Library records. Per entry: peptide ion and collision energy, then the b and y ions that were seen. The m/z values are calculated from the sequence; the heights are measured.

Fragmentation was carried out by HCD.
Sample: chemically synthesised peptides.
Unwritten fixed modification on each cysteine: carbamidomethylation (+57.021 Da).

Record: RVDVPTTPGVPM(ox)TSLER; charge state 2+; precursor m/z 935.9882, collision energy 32
175.119=2571 y1
256.177=448 b2
304.162=102 y2
371.204=10000 b3
417.246=201 y3
470.272=3862 b4
504.278=748 y4
560.311=127 b11++
605.325=359 y5
668.373=257 b6
701.356=96 y13++
769.420=1206 b7
849.413=329 y7
923.495=298 b9
1022.563=2725 b10
1102.556=523 y10
1203.604=148 y11
1304.651=142 y12
1401.704=1405 y13
1500.773=1527 y14
1615.800=130 y15
1696.857=377 b16
1714.868=168 y16

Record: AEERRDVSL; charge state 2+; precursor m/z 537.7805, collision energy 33
132.102=1016 y1
201.087=1157 b2
219.134=2712 y2
321.670=350 b5++
373.219=5015 y6++
379.183=9355 b6++
428.717=1223 b7++
437.741=10000 y7++
472.233=1504 b8++
486.231=256 b4
502.262=269 y8++
589.330=646 y5

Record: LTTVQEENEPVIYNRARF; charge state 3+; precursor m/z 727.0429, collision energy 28
166.086=569 y1
215.139=873 b2
316.187=463 b3
568.322=1410 y9++
632.844=323 y10++
689.865=1708 y11++
754.386=2576 y12++
818.908=5869 y13++
882.937=10000 y14++
915.442=264 b8
932.471=3108 y15++
982.995=4470 y16++
1033.519=1039 y17++

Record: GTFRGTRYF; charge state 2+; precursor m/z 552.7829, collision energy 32
159.076=2168 b2
166.086=3376 y1
260.137=376 b5++
329.150=2737 y2
388.712=8647 b7++
400.214=573 y6++
462.246=2114 b4
470.243=3186 b8++
473.748=1621 y7++
485.251=1123 y3
586.298=1309 y4
620.315=1006 b6
643.320=10000 y5

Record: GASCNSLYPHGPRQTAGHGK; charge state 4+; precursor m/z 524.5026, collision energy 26
129.066=2128 b2
147.113=290 y1
204.134=352 y2
216.098=885 b3
376.129=99 b4
382.536=917 y11+++
414.887=2300 y12+++
469.241=1974 y13+++
476.260=178 y9++
504.770=1349 y10++
506.936=784 y14+++
509.237=331 b14+++
535.946=2766 y15+++
573.300=1250 y11++
573.961=5508 y16+++
577.203=133 b6
621.826=10000 y12++
627.304=3730 y17+++
631.292=145 b18+++
650.299=1475 b19+++
656.315=9365 y18+++
690.288=127 b7
703.358=4624 y13++
759.900=2177 y14++
803.416=2317 y15++
860.437=2656 y16++

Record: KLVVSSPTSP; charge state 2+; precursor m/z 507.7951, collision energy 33
116.071=10000 y1
203.103=4592 y2
242.186=287 b2
304.150=98 y3
341.255=872 b3
401.203=575 y4
406.747=83 b8++
440.323=1292 b4
450.263=94 b9++
488.235=135 y5
527.355=619 b5
614.387=2249 b6
711.440=159 b7
812.488=1487 b8
899.520=1547 b9

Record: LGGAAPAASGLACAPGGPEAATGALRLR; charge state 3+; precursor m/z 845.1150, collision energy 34
171.113=338 b2
175.119=2754 y1
228.134=320 b3
288.203=507 y2
299.171=284 b4
464.788=515 y9++
467.261=2451 b6
538.298=1691 b7
577.836=345 y11++
606.346=380 y12++
609.336=781 b8
683.383=4304 y14++
696.367=412 b9
718.902=1254 y15++
798.917=1981 y16++
834.436=3115 y17++
890.978=908 y18++
919.489=4272 y19++
928.569=1005 y9
963.005=6689 y20++
998.523=8550 y21++
1034.042=10000 y22++
1365.760=988 y14

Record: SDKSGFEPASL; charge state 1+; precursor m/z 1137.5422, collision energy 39
132.102=1753 y1
203.066=2439 b2
219.134=8521 y2
290.171=2573 y3
331.161=6167 b3
387.224=10000 y4
418.193=7886 b4
475.215=4802 b5
622.283=4128 b6
751.326=2126 b7

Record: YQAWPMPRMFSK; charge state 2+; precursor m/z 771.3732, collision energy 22
147.113=1026 y1
292.129=3376 b2
363.166=4797 b3
549.246=2793 b4
590.294=881 y9++
625.812=1935 y10++
654.804=818 b10++
689.842=1901 y11++
698.320=453 b11++
765.408=1809 y6
777.339=681 b6
896.448=438 y7
993.501=10000 y8
1179.580=2184 y9
1250.617=2445 y10
1308.602=507 b10
1395.634=450 b11